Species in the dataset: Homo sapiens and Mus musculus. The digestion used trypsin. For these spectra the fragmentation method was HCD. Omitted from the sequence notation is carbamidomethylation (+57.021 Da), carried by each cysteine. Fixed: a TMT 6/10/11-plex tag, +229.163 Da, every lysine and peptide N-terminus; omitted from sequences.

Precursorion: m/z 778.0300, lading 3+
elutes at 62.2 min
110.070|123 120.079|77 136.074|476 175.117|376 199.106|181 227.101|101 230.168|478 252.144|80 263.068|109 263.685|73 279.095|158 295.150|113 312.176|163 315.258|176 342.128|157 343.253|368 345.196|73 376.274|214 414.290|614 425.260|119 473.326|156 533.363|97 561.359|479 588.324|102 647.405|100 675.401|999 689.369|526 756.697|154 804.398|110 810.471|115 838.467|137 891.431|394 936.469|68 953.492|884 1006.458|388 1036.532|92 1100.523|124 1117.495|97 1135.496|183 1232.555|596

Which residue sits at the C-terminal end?
The residue is arginine (R).

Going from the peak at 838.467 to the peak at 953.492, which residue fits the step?
Between the peaks lies a gap of 115.025, matching aspartate (D), for which the residue mass is 115.027.

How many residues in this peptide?
Peptide length = 17 residues.

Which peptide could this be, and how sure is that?
IAFNYDM(+15.99)PEDSDTYLHR
Reliability: 0.99

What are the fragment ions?
675.401 b4, 953.492 b6, 414.290 b2, 1232.555 y10, 689.369 y5, 561.359 b3, 230.168 intact tag, 136.074 imm Y, 891.431 y7, 1006.458 y8, 175.117 y1, 343.253 b1, 1135.496 y9, 199.106 internal PE-CO, 315.258 a1, 312.176 y2, 279.095 internal YD, 342.128 internal PED, 756.697 prec-CH4SO+++, 838.467 b5, 1100.523 b7, 110.070 imm H, 425.260 y3, 810.471 a5, 295.150 y2-NH3, 804.398 y6, 263.068 internal DM(+15.99), 588.324 y4, 227.101 internal PE, 647.405 a4, 1117.495 y9-H2O, 533.363 a3, 1036.532 b7-CH4SO, 120.079 imm F, 936.469 b6-NH3

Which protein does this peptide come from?
Spliceosome RNA helicase DDX39B (DDX39B, Q13838, Homo sapiens), residues 358 to 374 (shared; other genes: 1).

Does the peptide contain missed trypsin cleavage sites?
None.

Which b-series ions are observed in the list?
b1, b2, b3, b4, b5, b6 and b7.